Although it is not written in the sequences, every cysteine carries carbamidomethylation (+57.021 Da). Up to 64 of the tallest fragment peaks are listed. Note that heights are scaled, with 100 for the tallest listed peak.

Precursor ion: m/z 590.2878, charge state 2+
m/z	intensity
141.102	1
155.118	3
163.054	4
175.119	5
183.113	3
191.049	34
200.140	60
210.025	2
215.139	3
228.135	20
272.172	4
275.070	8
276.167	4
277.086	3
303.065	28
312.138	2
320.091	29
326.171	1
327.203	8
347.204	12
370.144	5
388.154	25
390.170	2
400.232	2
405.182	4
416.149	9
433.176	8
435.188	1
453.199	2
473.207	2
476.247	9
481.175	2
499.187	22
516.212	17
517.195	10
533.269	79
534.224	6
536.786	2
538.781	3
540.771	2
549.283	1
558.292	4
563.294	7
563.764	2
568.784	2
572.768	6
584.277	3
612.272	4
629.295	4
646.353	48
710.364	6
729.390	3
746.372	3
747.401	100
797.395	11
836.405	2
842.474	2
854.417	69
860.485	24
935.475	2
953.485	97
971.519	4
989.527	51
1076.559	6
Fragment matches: y1 +R at 175.119, y2 +T at 276.167, y3 +A at 347.204, y4 +E at 476.247, y5 +G at 533.269, y6 +L at 646.353, y7 +T at 747.401, y8 +L at 860.485, y9 +E at 989.527, b1 +(+43.01)-M(+15.99) at 191.049, b2 +E at 320.091, b3 +L at 433.176, b4 +T at 534.224, y7-H2O at 729.390, y8-H2O at 842.474, y9-H2O at 971.519, b4-H2O at 516.212, b5-H2O at 629.295, a1 at 163.054, a3 at 405.182, prec-CH4SO++ at 558.292, internal-LT at 215.139
Potential peptides: {"(+43.01)-M(+15.99)ELTLGEATR": "good"}
Calculated monoisotopic mass: 1178.5601 Da | Precursor error: +0.8 ppm | Order not shown by the fragments: none

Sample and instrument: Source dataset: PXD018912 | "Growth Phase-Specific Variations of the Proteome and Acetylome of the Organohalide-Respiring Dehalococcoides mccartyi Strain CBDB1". This one is from Dehalococcoides mccartyi CBDB1. Sample details: strain: CBDB1; material: cells; medium: carbonate-buffered synthetic medium with acetate, hydrogen and 1,2,3-trichlorobenzene. Proteins were subjected to digestion with trypsin.